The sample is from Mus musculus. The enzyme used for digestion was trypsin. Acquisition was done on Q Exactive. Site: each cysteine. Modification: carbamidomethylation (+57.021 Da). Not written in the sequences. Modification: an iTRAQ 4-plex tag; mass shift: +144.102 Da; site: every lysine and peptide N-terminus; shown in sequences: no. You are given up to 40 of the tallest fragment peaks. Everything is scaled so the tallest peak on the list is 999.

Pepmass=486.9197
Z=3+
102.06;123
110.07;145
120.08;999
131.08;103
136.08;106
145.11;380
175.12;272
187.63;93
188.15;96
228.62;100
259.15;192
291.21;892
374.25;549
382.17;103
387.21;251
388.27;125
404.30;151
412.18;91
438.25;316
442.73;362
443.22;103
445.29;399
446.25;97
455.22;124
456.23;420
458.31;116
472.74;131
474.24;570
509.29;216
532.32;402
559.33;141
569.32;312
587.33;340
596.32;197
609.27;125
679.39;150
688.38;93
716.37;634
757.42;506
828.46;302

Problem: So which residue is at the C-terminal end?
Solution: K (lysine).

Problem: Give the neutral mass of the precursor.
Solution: 1457.737 Da, the result of (m/z minus 1.00728) times 3.

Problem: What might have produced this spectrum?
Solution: NQSLEFSAM[Oxidation]K
How sure: very high
Alternatives: n/a

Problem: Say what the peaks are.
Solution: {"102.06": "imm(E)", "120.08": "imm(F)", "145.11": "cleaved tag", "259.15": "b1", "291.21": "y1", "374.25": "y2-CH4SO", "387.21": "b2", "438.25": "y2", "445.29": "y3-CH4SO", "446.25": "a3", "456.23": "b3-H2O", "474.24": "b3", "509.29": "y3", "532.32": "y4-CH4SO", "559.33": "a4", "569.32": "b4-H2O", "587.33": "b4", "596.32": "y4", "679.39": "y5-CH4SO", "688.38": "a5", "716.37": "b5"}

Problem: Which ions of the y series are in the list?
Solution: y1, y2, y3 and y4.

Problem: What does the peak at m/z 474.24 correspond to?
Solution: Peak at m/z 474.24, assigned b3: the first 3 residues (NQS), charge 1+.

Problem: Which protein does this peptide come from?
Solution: A-kinase anchor protein 4 (Akap4, Q60662), residues 461 to 470; number of other genes with the same peptide: 1.